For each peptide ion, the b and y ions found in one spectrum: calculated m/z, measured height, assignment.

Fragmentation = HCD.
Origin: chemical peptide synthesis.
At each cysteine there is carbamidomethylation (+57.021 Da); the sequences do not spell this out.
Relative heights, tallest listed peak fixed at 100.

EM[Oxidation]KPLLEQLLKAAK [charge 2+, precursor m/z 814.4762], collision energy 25
147.11=22 y1
218.15=8 y2
277.09=12 b2
289.19=17 y3
405.18=7 b3
417.28=6 y4
530.37=5 y5
612.39=8 y11(2+)
676.44=46 y12(2+)
705.90=3 b12(2+)
741.42=22 b13(2+)
749.95=17 y13(2+)
771.51=7 y7
857.44=4 b7
900.55=14 y8
1013.64=9 y9
1211.67=5 b10
1223.77=100 y11
1339.77=8 b11
1351.87=10 y12

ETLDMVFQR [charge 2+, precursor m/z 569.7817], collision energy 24
175.12=15 y1
231.10=17 b2
303.18=18 y2
340.68=3 y5(2+)
344.18=1 b3
398.19=2 y6(2+)
450.25=100 y3
454.74=10 y7(2+)
459.21=5 b4
505.26=3 y8(2+)
549.31=68 y4
590.25=3 b5
680.35=54 y5
689.32=3 b6
795.38=77 y6
908.47=42 y7
1009.51=3 y8

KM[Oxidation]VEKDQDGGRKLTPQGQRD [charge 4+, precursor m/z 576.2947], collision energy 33
134.04=2 y1
276.14=10 b2
290.15=2 y2
350.67=100 y6(2+)
374.19=10 b6(2+)
375.21=6 b3
401.20=5 y7(2+)
418.20=5 y3
420.87=2 b11(3+)
438.24=38 y12(3+)
475.23=59 y4
476.58=2 y13(3+)
495.73=9 b8(2+)
501.26=2 b13(3+)
504.25=8 b4
519.27=24 y14(3+)
534.95=24 b14(3+)
557.61=15 y15(3+)
567.30=11 b15(3+)
599.84=2 y10(2+)
600.31=20 y16(3+)
603.28=27 y5
609.98=6 b16(3+)
628.35=4 y11(2+)
632.34=7 b5
643.32=24 y17(3+)
656.86=71 y12(2+)
676.35=70 y18(3+)
700.34=58 y6
714.37=47 y13(2+)
725.36=89 y19(3+)
747.37=8 b6
778.40=26 y14(2+)
801.38=7 y7
801.92=11 b14(2+)
835.91=22 y15(2+)
899.96=9 y16(2+)
964.48=9 y17(2+)
990.46=4 b8

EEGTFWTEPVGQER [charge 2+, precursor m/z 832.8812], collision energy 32
175.12=8 y1
259.09=7 b2
304.16=4 y2
316.11=4 b3
432.22=2 y3
489.24=16 y4
551.27=1 y9(2+)
564.23=3 b5
588.31=3 y5
685.36=100 y6
750.31=3 b6
814.41=33 y7
851.36=2 b7
915.45=78 y8
980.40=1 b8
1101.53=63 y9
1248.60=23 y10
1349.65=3 y11
1406.67=6 y12

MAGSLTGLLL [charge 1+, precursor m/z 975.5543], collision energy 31
203.08=24 b2
245.19=56 y2
260.11=33 b3
347.14=53 b4
460.22=41 b5
561.27=45 b6
618.29=98 b7
731.38=100 b8

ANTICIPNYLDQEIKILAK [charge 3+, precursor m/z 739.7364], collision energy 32
147.11=12 y1
186.09=22 b2
218.15=12 y2
287.14=24 b3
331.23=12 y3
560.25=6 b5
572.41=7 y5
724.41=5 y12(2+)
772.94=100 y13(2+)
829.48=12 y14(2+)
909.50=9 y15(2+)
942.60=8 y8
966.04=5 y16(2+)
1057.63=12 y9
1170.71=15 y10
1544.87=31 y13